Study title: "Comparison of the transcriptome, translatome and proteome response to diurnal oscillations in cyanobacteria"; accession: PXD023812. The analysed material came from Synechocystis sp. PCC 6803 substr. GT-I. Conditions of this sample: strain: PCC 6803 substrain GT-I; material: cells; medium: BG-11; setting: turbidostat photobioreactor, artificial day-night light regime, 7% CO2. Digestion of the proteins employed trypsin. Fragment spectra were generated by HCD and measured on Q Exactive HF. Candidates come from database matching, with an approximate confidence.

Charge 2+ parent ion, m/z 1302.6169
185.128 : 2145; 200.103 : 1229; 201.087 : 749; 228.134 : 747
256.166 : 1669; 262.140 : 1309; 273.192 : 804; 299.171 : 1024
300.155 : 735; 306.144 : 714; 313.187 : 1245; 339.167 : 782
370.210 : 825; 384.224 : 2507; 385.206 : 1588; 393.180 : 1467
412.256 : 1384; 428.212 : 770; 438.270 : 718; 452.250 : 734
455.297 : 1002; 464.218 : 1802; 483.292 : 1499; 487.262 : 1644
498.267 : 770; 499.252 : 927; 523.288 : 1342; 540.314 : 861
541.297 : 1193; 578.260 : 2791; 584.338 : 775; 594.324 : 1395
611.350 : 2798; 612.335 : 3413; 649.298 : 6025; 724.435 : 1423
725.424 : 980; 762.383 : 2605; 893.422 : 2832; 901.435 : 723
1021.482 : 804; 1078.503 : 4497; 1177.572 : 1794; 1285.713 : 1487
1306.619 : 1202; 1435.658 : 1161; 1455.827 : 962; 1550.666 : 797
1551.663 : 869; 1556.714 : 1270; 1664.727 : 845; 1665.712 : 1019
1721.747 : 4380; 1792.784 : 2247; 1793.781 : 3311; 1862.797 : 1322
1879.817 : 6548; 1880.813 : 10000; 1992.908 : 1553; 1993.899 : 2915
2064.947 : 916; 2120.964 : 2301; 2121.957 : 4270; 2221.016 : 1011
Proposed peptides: no reliable match